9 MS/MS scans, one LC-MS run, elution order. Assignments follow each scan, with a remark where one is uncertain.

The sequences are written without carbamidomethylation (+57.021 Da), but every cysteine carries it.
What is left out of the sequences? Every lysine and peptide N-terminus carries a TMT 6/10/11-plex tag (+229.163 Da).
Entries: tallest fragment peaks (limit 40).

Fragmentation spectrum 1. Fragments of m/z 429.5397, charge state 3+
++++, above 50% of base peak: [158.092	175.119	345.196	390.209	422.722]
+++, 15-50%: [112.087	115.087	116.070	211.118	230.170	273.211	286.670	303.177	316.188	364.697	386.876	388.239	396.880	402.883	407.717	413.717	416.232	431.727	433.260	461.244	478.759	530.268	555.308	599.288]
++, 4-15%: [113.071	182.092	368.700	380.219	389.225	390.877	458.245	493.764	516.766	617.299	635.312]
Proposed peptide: DARSS[Phospho]ASGAR, 70%; alternatively DARS[Phospho]SASGAR, 30%
The site of the modification is ambiguous.
Measured neutral mass: 1285.597 Da
Peaks accounted for for the first candidate: 112.087 = imm(R-NH3), 158.092 = y1-NH3, 175.119 = y1, 230.170 = cleaved tag, 286.670 = b3^2, 303.177 = y3, 345.196 = b1, 364.697 = b5-H3PO4^2, 388.239 = a2, 390.209 = y4, 396.880 = parent-H3PO4^3, 416.232 = b2, 422.722 = y9-H3PO4^2, 461.244 = y5, 530.268 = y6-H3PO4, 555.308 = b3-NH3, 617.299 = y7-H3PO4

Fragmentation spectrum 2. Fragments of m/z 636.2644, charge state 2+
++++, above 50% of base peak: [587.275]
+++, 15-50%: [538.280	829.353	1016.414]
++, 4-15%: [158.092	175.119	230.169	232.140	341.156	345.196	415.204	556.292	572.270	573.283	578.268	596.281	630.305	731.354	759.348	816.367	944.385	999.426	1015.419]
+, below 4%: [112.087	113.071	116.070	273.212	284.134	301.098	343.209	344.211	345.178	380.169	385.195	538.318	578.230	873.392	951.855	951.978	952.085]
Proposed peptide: DGGGGGEGGS[Phospho]GR, 99%
Measured neutral mass: 1270.514 Da
Peaks accounted for: 112.087 = imm(R-NH3), 158.092 = y1-NH3, 175.119 = y1, 230.169 = cleaved tag, 232.140 = y2, 345.196 = b1, 415.204 = y5-H3PO4, 573.283 = b5, 587.275 = parent-H3PO4^2, 630.305 = b6, 731.354 = a7, 759.348 = b7, 816.367 = b8, 829.353 = y11-H3PO4, 873.392 = b9, 999.426 = b11-H3PO4

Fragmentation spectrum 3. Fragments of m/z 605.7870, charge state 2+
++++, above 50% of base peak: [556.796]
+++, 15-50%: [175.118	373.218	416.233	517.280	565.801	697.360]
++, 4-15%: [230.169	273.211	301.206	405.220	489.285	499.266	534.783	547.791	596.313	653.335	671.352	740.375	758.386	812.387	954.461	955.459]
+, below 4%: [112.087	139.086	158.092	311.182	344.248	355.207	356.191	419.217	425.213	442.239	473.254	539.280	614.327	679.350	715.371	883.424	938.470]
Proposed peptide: ADTPGS[Phospho]PTR, 99%
Measured neutral mass: 1209.559 Da
Peaks accounted for: 112.087 = imm(R-NH3), 158.092 = y1-NH3, 175.118 = y1, 230.169 = cleaved tag, 273.211 = a1, 301.206 = b1, 355.207 = y3-H2O, 356.191 = y3-NH3, 373.218 = y3, 416.233 = b2, 442.239 = y4-H3PO4, 489.285 = a3, 499.266 = b3-H2O, 517.280 = b3, 556.796 = parent-H3PO4^2, 614.327 = b4, 671.352 = b5, 697.360 = y7-H3PO4, 740.375 = b6-H3PO4, 812.387 = y8-H3PO4, 938.470 = b8-H3PO4

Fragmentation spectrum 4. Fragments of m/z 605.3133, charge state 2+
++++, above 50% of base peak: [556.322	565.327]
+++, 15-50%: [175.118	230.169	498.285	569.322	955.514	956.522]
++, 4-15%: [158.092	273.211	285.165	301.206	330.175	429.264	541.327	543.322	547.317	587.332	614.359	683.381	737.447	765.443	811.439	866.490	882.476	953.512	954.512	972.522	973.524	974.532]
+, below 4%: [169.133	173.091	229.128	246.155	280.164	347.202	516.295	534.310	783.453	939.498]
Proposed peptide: AQS[Phospho]APVTAR, 99%
Measured neutral mass: 1208.612 Da
Peaks accounted for: 158.092 = y1-NH3, 173.091 = int. TA, 175.118 = y1, 229.128 = y2-NH3, 230.169 = cleaved tag, 246.155 = y2, 273.211 = a1, 301.206 = b1, 330.175 = y3-NH3, 347.202 = y3, 429.264 = b2, 498.285 = b3-H3PO4, 543.322 = y5, 556.322 = parent-H3PO4^2, 569.322 = b4-H3PO4, 614.359 = y6, 683.381 = y7-H3PO4, 765.443 = b6-H3PO4, 811.439 = y8-H3PO4, 866.490 = b7-H3PO4

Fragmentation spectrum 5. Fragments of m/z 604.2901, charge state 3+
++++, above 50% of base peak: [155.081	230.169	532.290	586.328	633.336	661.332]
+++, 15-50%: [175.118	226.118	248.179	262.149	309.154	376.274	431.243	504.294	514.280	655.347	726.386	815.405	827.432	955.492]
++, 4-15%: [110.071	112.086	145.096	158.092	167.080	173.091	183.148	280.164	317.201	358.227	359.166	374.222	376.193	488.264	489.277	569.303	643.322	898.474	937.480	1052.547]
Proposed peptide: SGGTEPGATAS[Phospho]PLNSR, 99%
Measured neutral mass: 1809.848 Da
Peaks accounted for: 112.086 = imm(R-NH3), 145.096 = int. AT-CO, 155.081 = int. PG, 158.092 = y1-NH3, 173.091 = int. AT, 175.118 = y1, 226.118 = int. PGA, 230.169 = cleaved tag, 262.149 = y2, 317.201 = b1, 359.166 = y3-NH3, 374.222 = b2, 376.193 = y3, 431.243 = b3, 489.277 = y4, 504.294 = a4, 514.280 = b4-H2O, 532.290 = b4, 569.303 = y5-NH3, 586.328 = y5, 633.336 = a5, 643.322 = b5-H2O, 655.347 = y6-H3PO4, 661.332 = b5, 726.386 = y7-H3PO4, 815.405 = b7, 827.432 = y8-H3PO4, 898.474 = y9-H3PO4, 955.492 = y10-H3PO4, 1052.547 = y11-H3PO4

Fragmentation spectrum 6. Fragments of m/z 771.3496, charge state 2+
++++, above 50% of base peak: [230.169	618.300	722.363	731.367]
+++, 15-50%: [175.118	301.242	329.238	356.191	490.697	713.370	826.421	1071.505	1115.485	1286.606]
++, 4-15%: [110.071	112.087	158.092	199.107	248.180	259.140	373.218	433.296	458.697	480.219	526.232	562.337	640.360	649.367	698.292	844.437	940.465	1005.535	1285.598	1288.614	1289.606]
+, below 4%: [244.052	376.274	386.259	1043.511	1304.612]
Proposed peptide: VGGQS[Phospho]ADGGMPTR, 95%
Measured neutral mass: 1540.685 Da
Peaks accounted for: 112.087 = imm(R-NH3), 158.092 = y1-NH3, 175.118 = y1, 199.107 = int. PT, 230.169 = cleaved tag, 259.140 = y2-NH3, 301.242 = a1, 329.238 = b1, 356.191 = y3-NH3, 373.218 = y3, 386.259 = b2, 618.300 = y6, 640.360 = b5-H3PO4, 722.363 = parent-H3PO4^2, 826.421 = b7-H3PO4, 940.465 = b9-H3PO4, 1071.505 = b10-H3PO4, 1115.485 = y12-H3PO4

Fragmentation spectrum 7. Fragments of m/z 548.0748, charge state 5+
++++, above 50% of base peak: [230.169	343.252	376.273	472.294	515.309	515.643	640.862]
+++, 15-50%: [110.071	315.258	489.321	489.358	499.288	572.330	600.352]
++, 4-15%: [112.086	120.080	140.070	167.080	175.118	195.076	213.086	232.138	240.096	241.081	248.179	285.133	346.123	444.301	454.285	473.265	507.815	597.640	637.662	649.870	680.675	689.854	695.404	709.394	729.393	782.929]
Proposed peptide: LEQETEDFHHERVSS[Phospho]NLK, 50%; alternatively LEQETEDFHHERVS[Phospho]SNLK, 50%
The site of the modification is ambiguous.
Measured neutral mass: 2735.338 Da
Peaks accounted for for the first candidate: 110.071 = imm(H), 112.086 = imm(R-NH3), 120.080 = imm(F), 230.169 = cleaved tag, 285.133 = int. FH, 315.258 = a1, 343.252 = b1, 346.123 = int. TED, 376.273 = y1, 444.301 = a2, 454.285 = b2-H2O, 472.294 = b2, 489.358 = y2, 507.815 = y7-H3PO4^2, 572.330 = y8-H3PO4^2, 600.352 = b3, 640.862 = y9-H3PO4^2, 689.854 = y9^2, 709.394 = y10-H3PO4^2, 729.393 = b4, 782.929 = y11-H3PO4^2

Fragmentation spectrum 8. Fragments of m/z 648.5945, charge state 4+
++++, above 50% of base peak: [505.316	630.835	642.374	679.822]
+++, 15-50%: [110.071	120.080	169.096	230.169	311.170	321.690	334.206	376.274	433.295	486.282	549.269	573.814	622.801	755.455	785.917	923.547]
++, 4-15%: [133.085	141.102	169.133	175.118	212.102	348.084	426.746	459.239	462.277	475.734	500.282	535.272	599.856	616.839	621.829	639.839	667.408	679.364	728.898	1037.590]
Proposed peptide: RT[Phospho]PTGQFFNPVNPALHEK, 50%; alternatively RTPT[Phospho]GQFFNPVNPALHEK, 50%
The site of the modification is ambiguous.
Measured neutral mass: 2590.349 Da
Peaks accounted for for the first candidate: 110.071 = imm(H), 120.080 = imm(F), 141.102 = int. PA-CO, 169.096 = int. PA, 212.102 = int. NP, 230.169 = cleaved tag, 311.170 = int. NPV, 321.690 = y3^2, 334.206 = b4-H3PO4^2, 376.274 = y1, 426.746 = b6-H3PO4^2, 462.277 = y6^2, 475.734 = b6^2, 500.282 = b7-H3PO4^2, 505.316 = y2, 549.269 = b7^2, 573.814 = b8-H3PO4^2, 622.801 = b8^2, 630.835 = b9-H3PO4^2, 642.374 = y3, 667.408 = b4-H3PO4, 679.364 = b10-H3PO4^2, 679.822 = b9^2, 728.898 = b11-H3PO4^2, 755.455 = y4, 785.917 = b12-H3PO4^2, 923.547 = y6, 1037.590 = y7

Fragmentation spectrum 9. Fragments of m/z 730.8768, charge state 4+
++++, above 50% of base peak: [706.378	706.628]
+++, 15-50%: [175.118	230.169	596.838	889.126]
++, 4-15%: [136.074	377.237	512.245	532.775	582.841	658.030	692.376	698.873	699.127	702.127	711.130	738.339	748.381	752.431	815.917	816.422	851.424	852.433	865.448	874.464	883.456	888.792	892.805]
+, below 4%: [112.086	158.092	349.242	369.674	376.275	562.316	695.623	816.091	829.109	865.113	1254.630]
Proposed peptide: FGQGESKPITWS[Phospho]GRLPESSYR, 90%; alternatively FGQGESKPIT[Phospho]WSGRLPESSYR, 10%
The site of the modification is ambiguous.
Measured neutral mass: 2919.478 Da
Peaks accounted for for the first candidate: 112.086 = imm(R-NH3), 136.074 = imm(Y), 158.092 = y1-NH3, 175.118 = y1, 230.169 = cleaved tag, 349.242 = a1, 369.674 = y6^2, 377.237 = b1, 512.245 = y4, 532.775 = y9^2, 562.316 = b3, 596.838 = b7^2, 706.378 = parent-H3PO4^4, 706.628 = parent-H3PO4^4 13C, 738.339 = y6, 748.381 = b5, 752.431 = b10^2, 815.917 = y14-H3PO4^2, 816.422 = y14-H3PO4^2 13C, 851.424 = y7, 852.433 = y7 13C

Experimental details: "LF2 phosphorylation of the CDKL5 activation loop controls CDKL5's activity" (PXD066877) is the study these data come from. Source organism: Chlamydomonas reinhardtii. Recorded for this sample: method: TMT 6-plex, Q Exactive Plus. The peptides result from digestion with trypsin. Fragmentation method: HCD.